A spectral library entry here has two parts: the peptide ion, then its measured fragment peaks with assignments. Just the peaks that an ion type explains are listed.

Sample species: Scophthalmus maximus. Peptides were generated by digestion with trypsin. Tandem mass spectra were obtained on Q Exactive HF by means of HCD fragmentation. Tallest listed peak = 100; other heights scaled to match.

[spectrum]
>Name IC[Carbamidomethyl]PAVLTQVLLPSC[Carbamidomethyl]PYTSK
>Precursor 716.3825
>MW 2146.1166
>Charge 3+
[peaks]
129.103|8.0 "y1-H2O"
136.075|6.8 "imm Y"
215.137|4.8 "internal LT"
268.166|6.5 "internal PAV"
274.122|24.3 "b2"
470.219|21.7 "y8(2+)"
526.754|6.6 "y9(2+)"
541.280|14.7 "b5"
595.305|21.6 "y5"
610.357|4.9 "internal PAVLTQ"
654.364|13.6 "b6"
755.346|5.6 "y6"
842.372|6.8 "y7"
865.460|12.3 "b8-H2O"
883.470|22.4 "b8"
939.422|100.0 "y8"
982.537|16.0 "b9"
1052.511|12.3 "y9"
1165.594|15.6 "y10"
Estimated probability: 99%

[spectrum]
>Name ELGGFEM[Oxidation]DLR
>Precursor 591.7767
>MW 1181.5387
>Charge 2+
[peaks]
120.081|58.7 "imm F"
175.119|29.3 "y1"
215.139|100.0 "a2"
225.124|29.8 "b2-H2O"
243.134|12.6 "b2"
282.146|15.3 "b3-H2O"
288.203|37.4 "y2"
339.166|21.2 "b4-H2O"
403.230|14.2 "y3"
413.691|14.7 "y6(2+)"
550.264|29.7 "y4"
615.307|24.7 "y5-CH4SO"
661.296|10.9 "y5-H2O"
679.308|59.0 "y5"
762.380|11.0 "y6-CH4SO"
819.398|10.7 "y7-CH4SO"
826.369|19.6 "y6"
876.420|58.5 "y8-CH4SO"
883.396|21.5 "y7"
940.418|86.0 "y8"
Estimated probability: 99%

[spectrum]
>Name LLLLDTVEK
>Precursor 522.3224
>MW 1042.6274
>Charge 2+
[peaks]
129.102|10.8 "y1-H2O"
147.113|10.5 "y1"
199.180|100.0 "a2"
201.123|5.4 "internal TV"
227.176|57.7 "b2"
229.117|3.8 "internal LD"
258.144|5.3 "y2-H2O"
276.155|8.1 "y2"
330.166|3.2 "internal LDT"
340.258|6.4 "b3"
375.220|5.1 "y3"
476.269|10.5 "y4"
591.296|22.2 "y5"
704.383|41.5 "y6"
817.464|98.5 "y7"
930.552|19.4 "y8"
Estimated probability: 99%